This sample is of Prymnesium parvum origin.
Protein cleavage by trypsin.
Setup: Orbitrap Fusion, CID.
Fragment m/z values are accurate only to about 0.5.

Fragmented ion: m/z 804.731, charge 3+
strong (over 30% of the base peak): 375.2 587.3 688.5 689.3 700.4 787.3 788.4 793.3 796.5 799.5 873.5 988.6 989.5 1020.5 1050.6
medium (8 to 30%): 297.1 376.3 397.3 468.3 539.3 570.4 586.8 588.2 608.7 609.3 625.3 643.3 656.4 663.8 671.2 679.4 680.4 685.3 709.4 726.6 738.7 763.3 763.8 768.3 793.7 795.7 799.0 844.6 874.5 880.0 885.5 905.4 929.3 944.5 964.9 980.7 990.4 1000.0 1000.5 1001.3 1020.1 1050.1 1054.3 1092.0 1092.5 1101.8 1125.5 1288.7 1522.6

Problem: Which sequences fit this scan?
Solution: EANPDKASALQDAIDGKTPDLDK
ID confidence: 99%
Competing matches: nothing close

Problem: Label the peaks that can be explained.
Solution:
375.2 → y3
587.3 → y5
688.5 → y6
873.5 → y8
988.6 → y9
1101.8 → y10
1001.3 → y19^2+
700.4 → y20^3+
1125.5 → b11
656.4 → b13^2+
671.2 → y6-17
297.1 → b3-18
709.4 → b7-17
586.8 → y11^2+ or y17^3+
588.2 → y5 isotope
874.5 → y8 isotope